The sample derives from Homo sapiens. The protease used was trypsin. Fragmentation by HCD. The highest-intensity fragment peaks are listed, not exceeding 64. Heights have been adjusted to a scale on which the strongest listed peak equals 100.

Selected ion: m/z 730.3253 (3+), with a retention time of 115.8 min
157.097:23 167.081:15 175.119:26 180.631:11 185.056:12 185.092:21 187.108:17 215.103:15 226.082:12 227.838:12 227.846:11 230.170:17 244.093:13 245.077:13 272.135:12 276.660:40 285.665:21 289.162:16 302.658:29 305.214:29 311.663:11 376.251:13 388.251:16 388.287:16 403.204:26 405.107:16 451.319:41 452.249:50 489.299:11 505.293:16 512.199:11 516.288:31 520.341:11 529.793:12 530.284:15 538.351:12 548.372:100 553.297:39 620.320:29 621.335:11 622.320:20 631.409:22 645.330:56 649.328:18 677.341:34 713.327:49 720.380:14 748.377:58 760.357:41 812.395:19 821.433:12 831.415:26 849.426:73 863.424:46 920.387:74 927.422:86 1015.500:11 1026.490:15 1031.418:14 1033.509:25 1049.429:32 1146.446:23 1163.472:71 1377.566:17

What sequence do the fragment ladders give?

In neutral form, the 3+ precursor at m/z 730.3253 has a mass of 2187.954 Da.

Series: y; read from: C-terminus; start: water plus a proton (19.018):
y1 175.119: +156.101 = R
y2 289.162: +114.043 = N
y3 403.204: +114.042 = N
y4 516.288: +113.084 = L/I
y5 645.330: +129.042 = E
y6 760.357: +115.027 = D
y7 920.387: +160.030 = C(+57.02)
y8 1049.429: +129.042 = E
y9 1163.472: +114.043 = N
y11 1377.566: +214.094 = a gap consistent with D + V
From the final y ion to the full peptide (MH+): 811.40 = a gap, not read here

b series (read from the N-terminus; start 1.007, a proton):
b1 452.249: +451.242 = M(+15.99) with the terminal +304.21
b2 553.297: +101.048 = T
b3 713.327: +160.030 = C(+57.02)
b4 812.395: +99.068 = V
b5 927.422: +115.027 = D
b6 1026.490: +99.068 = V

[TMTpro]-M[Oxidation]TC[Carbamidomethyl]VDVNEC[Carbamidomethyl]DELNNR matches; calculated mass 2187.952 Da. The steps do not tell L from I, so the letters chosen there are not shown by the ladders.

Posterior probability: 99%
Annotation:
| m/z | ion |
|---|---|
| 175.119 | y1 |
| 187.108 | int. VD-CO |
| 215.103 | int. VD |
| 226.082 | int. NE-H2O |
| 244.093 | int. NE |
| 245.077 | int. DE |
| 272.135 | y2-NH3 |
| 289.162 | y2 |
| 305.214 | intact tag |
| 403.204 | y3 |
| 405.107 | int. EC[Carbamidomethyl]D |
| 452.249 | b1 |
| 489.299 | b2-CH4SO |
| 516.288 | y4 |
| 553.297 | b2 |
| 645.330 | y5 |
| 649.328 | b3-CH4SO |
| 713.327 | b3 |
| 760.357 | y6 |
| 812.395 | b4 |
| 863.424 | b5-CH4SO |
| 920.387 | y7 |
| 927.422 | b5 |
| 1026.490 | b6 |
| 1031.418 | y8-H2O |
| 1049.429 | y8 |
| 1146.446 | y9-NH3 |
| 1163.472 | y9 |
| 1377.566 | y11 |